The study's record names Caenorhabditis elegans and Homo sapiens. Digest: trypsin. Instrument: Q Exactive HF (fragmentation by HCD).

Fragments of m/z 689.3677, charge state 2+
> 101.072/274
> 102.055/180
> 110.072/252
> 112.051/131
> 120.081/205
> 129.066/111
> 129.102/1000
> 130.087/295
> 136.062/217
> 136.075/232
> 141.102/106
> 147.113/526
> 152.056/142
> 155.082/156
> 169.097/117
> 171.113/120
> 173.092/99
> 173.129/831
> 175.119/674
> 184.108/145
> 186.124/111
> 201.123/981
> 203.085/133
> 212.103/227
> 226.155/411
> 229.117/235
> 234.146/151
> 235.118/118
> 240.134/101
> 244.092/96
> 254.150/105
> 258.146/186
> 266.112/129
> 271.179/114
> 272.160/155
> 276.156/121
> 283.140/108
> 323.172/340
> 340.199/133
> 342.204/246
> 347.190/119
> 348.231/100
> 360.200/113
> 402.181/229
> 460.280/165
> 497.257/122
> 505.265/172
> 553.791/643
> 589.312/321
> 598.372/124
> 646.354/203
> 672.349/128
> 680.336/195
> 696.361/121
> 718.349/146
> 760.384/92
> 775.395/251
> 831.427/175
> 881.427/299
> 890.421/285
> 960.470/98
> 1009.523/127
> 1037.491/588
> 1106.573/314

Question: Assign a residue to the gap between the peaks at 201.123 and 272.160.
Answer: The residue matching the gap of 71.037 is alanine (A), residue mass 71.037.

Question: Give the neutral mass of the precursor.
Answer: (m/z − 1.00728) × 2 = 1376.721 Da.

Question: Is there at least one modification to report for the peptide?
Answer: Modifications to report: none.

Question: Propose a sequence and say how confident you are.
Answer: SLAPKYEELAEK [99%]

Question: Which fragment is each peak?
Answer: 102.055 is immonium E, 129.102 is y1-H2O, 130.087 is y1-NH3, 136.075 is immonium Y, 147.113 is y1, 173.129 is a2, 201.123 is b2, 254.150 is b3-H2O, 258.146 is y2-H2O, 272.160 is b3, 276.156 is y2, 347.190 is y3, 460.280 is y4, 505.265 is y8++, 553.791 is y9++, 589.312 is y5, 760.384 is internal-PKYEEL, 881.427 is y7, 1009.523 is y8, 1106.573 is y9

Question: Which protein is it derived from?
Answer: Protein disulfide-isomerase (pdi-3, G5ED07, Caenorhabditis elegans), residues 397 to 408.